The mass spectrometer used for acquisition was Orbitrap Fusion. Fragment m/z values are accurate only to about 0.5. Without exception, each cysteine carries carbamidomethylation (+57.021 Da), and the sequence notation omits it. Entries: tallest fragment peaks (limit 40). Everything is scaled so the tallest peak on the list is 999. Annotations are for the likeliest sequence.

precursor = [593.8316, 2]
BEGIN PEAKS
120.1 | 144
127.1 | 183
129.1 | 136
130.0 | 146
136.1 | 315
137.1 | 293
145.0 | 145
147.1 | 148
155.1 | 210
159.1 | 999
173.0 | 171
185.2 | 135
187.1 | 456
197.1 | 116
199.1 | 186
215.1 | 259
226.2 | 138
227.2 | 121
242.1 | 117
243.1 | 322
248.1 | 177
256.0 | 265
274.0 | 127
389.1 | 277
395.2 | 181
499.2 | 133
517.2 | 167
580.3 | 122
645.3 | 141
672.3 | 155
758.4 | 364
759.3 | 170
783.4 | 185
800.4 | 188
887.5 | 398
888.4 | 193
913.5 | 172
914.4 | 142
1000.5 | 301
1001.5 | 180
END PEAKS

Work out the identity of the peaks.
155.1 [y1+ +K(+8.01)], 226.2 [y2+ +A], 389.1 [y3+ +Y], 517.2 [y4+ +Q], 645.3 [y5+ +Q], 758.4 [y6+ +L], 887.5 [y7+ +E], 1000.5 [y8+ +I], 187.1 [b2+ +SV], 499.2 [y4-H2O+], 159.1 [a2+], 136.1 [immonium Y], 759.3 [y6+ iso1], 888.4 [y7+ iso1], 1001.5 [y8+ iso1]

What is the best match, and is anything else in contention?
SVIELQQYAK(+8.01) (confident, 99%)

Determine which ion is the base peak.
Identity of m/z 159.1: a2+ - the first 2 residues (SV), charge 1+, minus CO.

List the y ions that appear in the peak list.
y1, y2, y3, y4, y5, y6, y7 and y8.

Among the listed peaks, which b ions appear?
b2.

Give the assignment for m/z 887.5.
Peak at m/z 887.5, assigned y7+: the last 7 residues (ELQQYAK), charge 1+.